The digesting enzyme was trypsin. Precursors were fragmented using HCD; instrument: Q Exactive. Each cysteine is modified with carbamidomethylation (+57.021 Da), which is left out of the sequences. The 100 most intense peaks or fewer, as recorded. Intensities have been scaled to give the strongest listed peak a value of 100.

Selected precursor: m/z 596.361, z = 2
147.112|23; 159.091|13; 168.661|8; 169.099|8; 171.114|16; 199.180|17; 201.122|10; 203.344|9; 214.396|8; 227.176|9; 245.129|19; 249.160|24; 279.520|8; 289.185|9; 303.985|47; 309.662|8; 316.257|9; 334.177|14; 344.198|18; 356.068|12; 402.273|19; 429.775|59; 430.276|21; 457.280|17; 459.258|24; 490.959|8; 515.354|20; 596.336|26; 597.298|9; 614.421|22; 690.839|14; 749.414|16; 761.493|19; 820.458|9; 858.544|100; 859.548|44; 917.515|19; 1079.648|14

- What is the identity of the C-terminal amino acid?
  Residue: lysine (K).

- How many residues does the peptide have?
  It has 11 residues.

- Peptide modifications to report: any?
  No, none.

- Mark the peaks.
    147.112 y1
  289.185 y3
  402.273 y4
  515.354 y5
  614.421 y6
  761.493 y7
  858.544 y8
  429.775 y8²⁺
  171.114 b2
  334.177 b3
  201.122 y2-NH3
  199.180 int II-CO
  227.176 int II
  245.129 int PF
  344.198 int PFV
  457.280 int PFVI
  430.276 y8²⁺ 13C
  859.548 y8 13C

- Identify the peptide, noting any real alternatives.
  LGYPFVIIAAK
Conf.: 0.99

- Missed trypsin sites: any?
  Zero missed sites.

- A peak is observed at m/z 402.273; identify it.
  m/z: 402.273 | Ion: y4 | Description: the last 4 residues (IAAK), charge 1+

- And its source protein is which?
  Probable proline--tRNA ligase, mitochondrial (PARS2, A0AAA9T877), residues 428 to 438.

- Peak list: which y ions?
  y1, y3, y4, y5, y6, y7 and y8.